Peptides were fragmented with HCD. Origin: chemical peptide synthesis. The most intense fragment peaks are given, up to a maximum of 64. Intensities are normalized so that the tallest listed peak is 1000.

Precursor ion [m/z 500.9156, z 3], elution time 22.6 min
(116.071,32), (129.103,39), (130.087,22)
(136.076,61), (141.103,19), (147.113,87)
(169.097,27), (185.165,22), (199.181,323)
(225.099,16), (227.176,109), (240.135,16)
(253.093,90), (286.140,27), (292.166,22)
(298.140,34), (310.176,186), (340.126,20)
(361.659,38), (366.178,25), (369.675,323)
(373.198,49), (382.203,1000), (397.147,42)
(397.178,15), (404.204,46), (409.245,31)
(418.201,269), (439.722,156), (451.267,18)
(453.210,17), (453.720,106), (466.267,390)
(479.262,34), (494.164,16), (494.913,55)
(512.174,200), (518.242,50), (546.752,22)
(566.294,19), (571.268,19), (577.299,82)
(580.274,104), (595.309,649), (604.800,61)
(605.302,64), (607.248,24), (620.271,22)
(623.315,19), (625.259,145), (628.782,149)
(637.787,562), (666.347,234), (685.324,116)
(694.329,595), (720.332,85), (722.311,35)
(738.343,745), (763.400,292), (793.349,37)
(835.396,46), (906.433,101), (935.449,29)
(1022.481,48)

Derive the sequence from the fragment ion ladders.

The precursor appears at m/z 500.9156 with charge 3+; its neutral mass is 1499.725 Da.

y series, C-terminal end first, starting from the mass of water plus a proton (19.018):
y1 147.113: +128.095 = K
y2 310.176: +163.063 = Y
y3 409.245: +99.069 = V
y4 466.267: +57.022 = G
y5 595.309: +129.042 = E
y6 666.347: +71.038 = A
y7 763.400: +97.053 = P
y9 935.449: +172.049 = perhaps D + G (order unknown)
y10 1022.481: +87.032 = S
The last y ion falls 478.25 short of MH+, which corresponds to residues left unassigned

In the b series, reading runs from the N-terminus and begins at a proton (1.007):
b2 227.176: +226.169 = a gap consistent with L/I + L/I
b4 479.262: +252.086 = perhaps D + H (order unknown)
b5 566.294: +87.032 = S
b6 623.315: +57.021 = G
b7 738.343: +115.028 = D
b8 835.396: +97.053 = P
b9 906.433: +71.037 = A

So far the sequence reads (226.169 Da)(252.086 Da)SGDPAEGVYK, with masses in place of the unread parts.

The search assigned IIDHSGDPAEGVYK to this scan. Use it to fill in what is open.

The gap of 226.169 is II, calculated 226.168.
The gap of 252.086 is DH, calculated 252.086.
Peptide mass: 1499.726 Da (calculated).

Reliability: 99%
Ion assignments:
129.103: y1-H2O
130.087: y1-NH3
136.076: imm. Y
141.103: internal-PA-CO
147.113: y1
169.097: internal-PA
199.181: a2
225.099: internal-HS
227.176: b2
240.135: b4++
253.093: internal-DH
286.140: internal-EGV
292.166: y2-H2O
298.140: internal-PAE
310.176: y2
340.126: internal-DHS
366.178: internal-IDH
369.675: b7++
373.198: y7-H2O++
382.203: y7++
397.147: internal-DHSG
409.245: y3
418.201: b8++
439.722: y8++
451.267: a4
453.210: internal-IDHS
453.720: b9++
466.267: y4
479.262: b4
494.913: parent-H2O+++
518.242: b10++
546.752: b11++
566.294: b5
571.268: y11-H2O++
577.299: y5-H2O
580.274: y11++
595.309: y5
605.302: b6-H2O
623.315: b6
628.782: y12-H2O++
637.787: y12++
666.347: y6
685.324: y13-H2O++
694.329: y13++
720.332: b7-H2O
738.343: b7
763.400: y7
835.396: b8
906.433: b9
935.449: y9
1022.481: y10